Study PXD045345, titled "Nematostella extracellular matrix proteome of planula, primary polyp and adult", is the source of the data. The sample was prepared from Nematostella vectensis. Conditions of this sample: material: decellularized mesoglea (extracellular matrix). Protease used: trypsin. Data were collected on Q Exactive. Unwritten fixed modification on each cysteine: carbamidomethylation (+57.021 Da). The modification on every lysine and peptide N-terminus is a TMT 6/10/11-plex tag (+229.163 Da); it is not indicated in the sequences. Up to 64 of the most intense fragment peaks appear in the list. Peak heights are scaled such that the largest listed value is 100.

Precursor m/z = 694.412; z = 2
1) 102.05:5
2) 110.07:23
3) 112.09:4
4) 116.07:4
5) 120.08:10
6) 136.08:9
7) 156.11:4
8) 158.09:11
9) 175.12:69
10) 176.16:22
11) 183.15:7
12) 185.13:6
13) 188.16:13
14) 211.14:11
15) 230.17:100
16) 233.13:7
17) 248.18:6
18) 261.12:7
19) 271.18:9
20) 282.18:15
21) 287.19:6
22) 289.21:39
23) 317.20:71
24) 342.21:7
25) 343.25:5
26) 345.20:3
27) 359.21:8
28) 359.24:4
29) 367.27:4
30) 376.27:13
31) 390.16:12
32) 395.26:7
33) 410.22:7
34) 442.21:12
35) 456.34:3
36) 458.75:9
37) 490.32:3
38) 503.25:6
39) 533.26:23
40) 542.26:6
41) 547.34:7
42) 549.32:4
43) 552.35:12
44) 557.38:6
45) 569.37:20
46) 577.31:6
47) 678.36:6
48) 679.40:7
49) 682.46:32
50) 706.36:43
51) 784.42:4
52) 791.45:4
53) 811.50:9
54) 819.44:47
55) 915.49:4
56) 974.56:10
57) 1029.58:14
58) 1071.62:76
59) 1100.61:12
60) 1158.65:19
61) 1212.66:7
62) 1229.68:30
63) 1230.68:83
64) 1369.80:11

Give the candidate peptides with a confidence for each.
* SPYELPLAIR, probability 0.99

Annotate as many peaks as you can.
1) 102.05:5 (imm. E)
2) 110.07:23 (?)
3) 112.09:4 (imm. R-NH3)
4) 116.07:4 (?)
5) 120.08:10 (?)
6) 136.08:9 (imm. Y)
7) 156.11:4 (?)
8) 158.09:11 (y1-NH3)
9) 175.12:69 (y1)
10) 176.16:22 (?)
11) 183.15:7 (int. LP-CO)
12) 185.13:6 (int. LA)
13) 188.16:13 (?)
14) 211.14:11 (int. LP)
15) 230.17:100 (whole tag)
16) 233.13:7 (int. PY-CO)
17) 248.18:6 (?)
18) 261.12:7 (int. PY)
19) 271.18:9 (y2-NH3)
20) 282.18:15 (int. PLA)
21) 287.19:6 (?)
22) 289.21:39 (a1)
23) 317.20:71 (b1)
24) 342.21:7 (y3-NH3)
25) 343.25:5 (?)
26) 345.20:3 (?)
27) 359.21:8 (?)
28) 359.24:4 (y3)
29) 367.27:4 (?)
30) 376.27:13 (?)
31) 390.16:12 (int. PYE)
32) 395.26:7 (int. LPLA)
33) 410.22:7 (?)
34) 442.21:12 (?)
35) 456.34:3 (?)
36) 458.75:9 (?)
37) 490.32:3 (?)
38) 503.25:6 (int. PYEL)
39) 533.26:23 (?)
40) 542.26:6 (?)
41) 547.34:7 (?)
42) 549.32:4 (a3)
43) 552.35:12 (y5-NH3)
44) 557.38:6 (?)
45) 569.37:20 (y5)
46) 577.31:6 (b3)
47) 678.36:6 (a4)
48) 679.40:7 (?)
49) 682.46:32 (y6)
50) 706.36:43 (b4)
51) 784.42:4 (?)
52) 791.45:4 (a5)
53) 811.50:9 (y7)
54) 819.44:47 (b5)
55) 915.49:4 (?)
56) 974.56:10 (y8)
57) 1029.58:14 (b7)
58) 1071.62:76 (y9)
59) 1100.61:12 (b8)
60) 1158.65:19 (?)
61) 1212.66:7 (?)
62) 1229.68:30 (?)
63) 1230.68:83 (?)
64) 1369.80:11 (?)

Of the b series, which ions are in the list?
b1, b3, b4, b5, b7 and b8.

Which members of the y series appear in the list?
y1, y3, y5, y6, y7, y8 and y9.

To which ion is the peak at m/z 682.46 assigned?
That's y6 at m/z 682.46, in other words the last 6 residues (LPLAIR), charge 1+.

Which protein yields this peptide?
Gamma-glutamyltransferase (NEMVEDRAFT_v1g189103, A7SF26), residues 532 to 541.